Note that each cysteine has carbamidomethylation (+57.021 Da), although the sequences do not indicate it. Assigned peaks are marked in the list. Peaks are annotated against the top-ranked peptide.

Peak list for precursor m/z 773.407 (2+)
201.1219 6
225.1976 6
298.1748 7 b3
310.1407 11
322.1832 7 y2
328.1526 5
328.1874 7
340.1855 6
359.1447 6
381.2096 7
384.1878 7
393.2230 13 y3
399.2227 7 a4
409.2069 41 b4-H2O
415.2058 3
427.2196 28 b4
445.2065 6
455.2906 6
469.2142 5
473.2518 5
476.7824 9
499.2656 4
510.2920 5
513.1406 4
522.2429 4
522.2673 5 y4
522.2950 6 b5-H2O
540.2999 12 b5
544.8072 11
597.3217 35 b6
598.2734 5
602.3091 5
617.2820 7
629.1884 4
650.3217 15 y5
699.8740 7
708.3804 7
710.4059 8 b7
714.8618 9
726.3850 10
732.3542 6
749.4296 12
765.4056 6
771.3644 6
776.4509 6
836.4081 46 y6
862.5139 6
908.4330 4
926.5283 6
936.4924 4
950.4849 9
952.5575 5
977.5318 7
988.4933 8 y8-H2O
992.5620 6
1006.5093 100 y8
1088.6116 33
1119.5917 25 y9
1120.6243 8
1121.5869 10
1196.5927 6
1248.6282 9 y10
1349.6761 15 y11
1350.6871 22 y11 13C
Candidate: [Delta:H(2)C(2)]-VATELGLWQEAFR
Confidence: 90%
PTMs: an acetaldehyde adduct on the N-terminus
Share of listed intensity explained: 56%
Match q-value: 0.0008
Order not shown by the fragments: V1-A2, F12-R13

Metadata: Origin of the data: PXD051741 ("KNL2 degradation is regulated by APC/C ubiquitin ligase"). Material from Arabidopsis thaliana was analysed. Sample details: extract: IgG bead affinity purification, in-gel tryptic digest. The protein sample was treated with trypsin for digestion. Note that the instrument was maXis.